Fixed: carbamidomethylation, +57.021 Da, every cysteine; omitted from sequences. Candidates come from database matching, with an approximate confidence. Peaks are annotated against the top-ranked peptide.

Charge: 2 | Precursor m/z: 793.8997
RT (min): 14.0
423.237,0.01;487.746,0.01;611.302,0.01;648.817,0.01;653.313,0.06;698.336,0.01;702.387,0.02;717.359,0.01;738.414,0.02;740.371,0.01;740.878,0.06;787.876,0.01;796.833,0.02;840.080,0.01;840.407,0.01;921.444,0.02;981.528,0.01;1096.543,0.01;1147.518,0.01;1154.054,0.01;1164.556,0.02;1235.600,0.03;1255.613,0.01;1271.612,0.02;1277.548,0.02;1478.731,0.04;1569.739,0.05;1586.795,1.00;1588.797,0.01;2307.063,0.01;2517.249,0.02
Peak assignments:
1586.795,precursor
1235.600,y10
702.387,y5
1164.556,y9
1147.518,y9-NH3
698.336,b12-NH3 2+
423.237,b4
Candidate: THLAPYSDELRQ(deam)R
Confidence in the match: 75%
Runners-up: another sequence or form (25%)

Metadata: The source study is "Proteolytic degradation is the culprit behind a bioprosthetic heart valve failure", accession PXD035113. This one is from Homo sapiens. Digestion: trypsin. Data acquired on maXis.